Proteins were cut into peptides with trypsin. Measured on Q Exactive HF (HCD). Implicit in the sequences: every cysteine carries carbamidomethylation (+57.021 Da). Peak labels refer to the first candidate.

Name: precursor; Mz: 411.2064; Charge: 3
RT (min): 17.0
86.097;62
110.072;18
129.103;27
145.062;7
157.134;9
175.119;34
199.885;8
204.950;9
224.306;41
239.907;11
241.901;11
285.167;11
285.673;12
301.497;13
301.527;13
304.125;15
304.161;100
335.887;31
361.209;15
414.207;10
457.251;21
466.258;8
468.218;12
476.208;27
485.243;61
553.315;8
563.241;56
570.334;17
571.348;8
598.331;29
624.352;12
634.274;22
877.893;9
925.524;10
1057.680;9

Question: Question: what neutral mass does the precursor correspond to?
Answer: 1230.597 Da, i.e. (m/z − 1.00728) × 3.

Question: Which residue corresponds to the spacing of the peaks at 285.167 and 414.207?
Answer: Gap 129.040: glutamate (E), residue mass 129.043.

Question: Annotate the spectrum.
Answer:
mz,ion
175.119,y1
304.161,y2
476.208,y4
563.241,y5
634.274,y6
285.167,b2
414.207,b3
485.243,b4
598.331,b5
468.218,b4-NH3
457.251,a4
570.334,a5
145.062,int SG
86.097,imm. L/I

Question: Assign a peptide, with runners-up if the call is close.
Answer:
* QREALASGDER [high, 99%]

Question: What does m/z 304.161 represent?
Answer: m/z 304.161 = y2; the last 2 residues (ER), charge 1+.

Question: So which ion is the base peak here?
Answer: The ion at m/z 304.161 is y2, corresponding to the last 2 residues (ER), charge 1+.

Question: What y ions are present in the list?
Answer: y1, y2, y4, y5 and y6.

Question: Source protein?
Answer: DUF3043 domain-containing protein (OGH68_09525, A0ABY6I6W0), residues 74 to 84.